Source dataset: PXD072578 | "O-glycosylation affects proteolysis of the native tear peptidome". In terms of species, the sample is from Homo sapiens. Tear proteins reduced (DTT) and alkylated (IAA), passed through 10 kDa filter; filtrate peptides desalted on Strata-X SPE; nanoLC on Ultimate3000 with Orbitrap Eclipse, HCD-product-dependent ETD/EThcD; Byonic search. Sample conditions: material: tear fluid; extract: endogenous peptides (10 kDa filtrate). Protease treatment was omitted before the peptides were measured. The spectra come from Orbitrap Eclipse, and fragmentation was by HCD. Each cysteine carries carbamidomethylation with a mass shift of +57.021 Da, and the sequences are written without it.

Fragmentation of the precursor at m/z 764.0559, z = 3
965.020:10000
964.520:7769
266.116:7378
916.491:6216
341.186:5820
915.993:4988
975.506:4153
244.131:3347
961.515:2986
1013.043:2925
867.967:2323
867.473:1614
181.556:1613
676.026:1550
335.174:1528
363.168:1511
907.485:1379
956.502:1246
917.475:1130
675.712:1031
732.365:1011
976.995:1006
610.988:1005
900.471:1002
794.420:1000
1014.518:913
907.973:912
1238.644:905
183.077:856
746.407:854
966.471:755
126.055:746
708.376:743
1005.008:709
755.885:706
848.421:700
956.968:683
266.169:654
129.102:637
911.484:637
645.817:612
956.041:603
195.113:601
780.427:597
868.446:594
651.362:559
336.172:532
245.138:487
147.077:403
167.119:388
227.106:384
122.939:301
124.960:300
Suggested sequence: [-17.0265]-QGPPPPPQGGRPHRPPQGQPPQ (prob. 0.90)
Error: -2.5 ppm; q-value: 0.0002; From protein: Basic salivary proline-rich protein 3 (PRB3, Q04118); Taxon: Homo sapiens
Assigned peaks:
147.077	y1
167.119	int. PP-CO
195.113	int. PP
227.106	y2-NH3
244.131	y2
266.116	b3
335.174	a4
341.186	y3
363.168	b4
848.421	y8
867.473	y16^2
867.967	y16^2 isotope
907.485	y17-NH3^2
911.484	b18^2
915.993	y17^2
916.491	y17^2 isotope
964.520	y18^2
965.020	y18^2 isotope
975.506	b19^2
1013.043	y19^2
1238.644	y11